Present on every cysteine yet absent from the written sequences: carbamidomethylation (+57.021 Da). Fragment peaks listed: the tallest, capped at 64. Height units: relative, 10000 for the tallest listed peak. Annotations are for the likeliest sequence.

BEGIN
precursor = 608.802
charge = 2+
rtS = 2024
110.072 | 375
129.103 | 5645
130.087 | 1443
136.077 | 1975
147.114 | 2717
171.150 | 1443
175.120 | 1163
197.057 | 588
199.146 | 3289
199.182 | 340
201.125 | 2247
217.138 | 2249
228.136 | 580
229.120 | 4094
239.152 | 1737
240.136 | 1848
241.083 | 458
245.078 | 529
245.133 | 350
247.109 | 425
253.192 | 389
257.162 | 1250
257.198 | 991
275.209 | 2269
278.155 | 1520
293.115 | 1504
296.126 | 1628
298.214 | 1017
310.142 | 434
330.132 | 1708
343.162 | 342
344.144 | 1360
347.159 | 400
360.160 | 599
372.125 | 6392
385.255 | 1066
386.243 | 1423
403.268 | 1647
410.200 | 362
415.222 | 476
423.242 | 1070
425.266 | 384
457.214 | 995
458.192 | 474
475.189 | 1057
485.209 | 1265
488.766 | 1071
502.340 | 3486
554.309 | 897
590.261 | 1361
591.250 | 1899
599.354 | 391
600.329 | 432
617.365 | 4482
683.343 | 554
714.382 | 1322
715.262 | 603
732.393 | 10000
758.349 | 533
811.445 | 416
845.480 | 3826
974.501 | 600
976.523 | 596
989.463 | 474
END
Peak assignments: 732.39 (y6), 372.13 (b3), 129.10 (y1-H2O), 617.37 (y5), 229.12 (int(LD)), 845.48 (y7), 502.34 (y4), 147.11 (y1), 275.21 (y2), 217.14 (int(ML-CO)), 201.13 (int(LD-CO)), 330.13 (int(DDV)), 403.27 (y3), 130.09 (y1-NH3), 386.24 (y3-NH3), 344.14 (int(LDD)), 714.38 (y6-H2O), 485.21 (b4), 257.16 (int(QK)), 488.77 (y8^2+), 423.24 (y7^2+), 385.26 (y3-H2O), 475.19 (int(MLDD)), 457.21 (a4), 257.20 (y2-H2O), 715.26 (b6), 360.16 (int(MLD)), 976.52 (y8), 228.14 (int(VQ)), 458.19 (int(DDVQ)), 241.08 (b2), 599.35 (y5-H2O), 245.13 (int(ML)), 343.16 (int(DVQ))
Possible peptides:
1) (pyro)-QEMLDDVQKK [secure]
Chemical formula: C51H85N13O19S; Calculated mass: 1215.5805 Da; Protein's organism: Homo sapiens

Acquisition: This one is from Homo sapiens. Cleaved with trypsin. Fragment ions were generated by HCD.